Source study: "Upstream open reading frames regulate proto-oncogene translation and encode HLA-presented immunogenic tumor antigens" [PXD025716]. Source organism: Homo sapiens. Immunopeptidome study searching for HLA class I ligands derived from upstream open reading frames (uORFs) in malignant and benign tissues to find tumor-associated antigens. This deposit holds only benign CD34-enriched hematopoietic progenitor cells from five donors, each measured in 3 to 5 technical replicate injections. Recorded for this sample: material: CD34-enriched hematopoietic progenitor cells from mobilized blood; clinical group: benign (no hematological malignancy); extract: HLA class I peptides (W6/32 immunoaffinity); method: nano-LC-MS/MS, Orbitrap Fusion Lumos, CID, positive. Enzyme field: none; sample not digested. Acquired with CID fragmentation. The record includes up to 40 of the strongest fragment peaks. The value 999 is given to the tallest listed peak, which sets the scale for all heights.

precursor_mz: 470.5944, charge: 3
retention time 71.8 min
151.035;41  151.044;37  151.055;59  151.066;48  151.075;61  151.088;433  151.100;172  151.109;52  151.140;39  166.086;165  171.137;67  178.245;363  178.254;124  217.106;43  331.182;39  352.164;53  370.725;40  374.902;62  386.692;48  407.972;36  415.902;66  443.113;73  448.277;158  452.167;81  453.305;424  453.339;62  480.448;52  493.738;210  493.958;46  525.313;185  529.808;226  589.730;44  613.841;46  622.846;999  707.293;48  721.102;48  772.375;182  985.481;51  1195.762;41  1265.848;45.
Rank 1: RSIPAITRYWF
Match confidence: confident
Modified residues: none | Intensity explained: 41% | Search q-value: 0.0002 | Protein match: Derlin-1 (DERL1, Q9BUN8) | Position in protein: 9-19 | Organism: Homo sapiens | Observed mass: 1408.761 Da | Residues the ladder does not order: R1-A5, T7-R8
Peak labels: y1 (166.09), y2 (352.16), y5++ (386.69), b8++ (448.28), b5 (525.31), b9++ (529.81), b10-H2O++ (613.84), b10++ (622.85), y5 (772.38)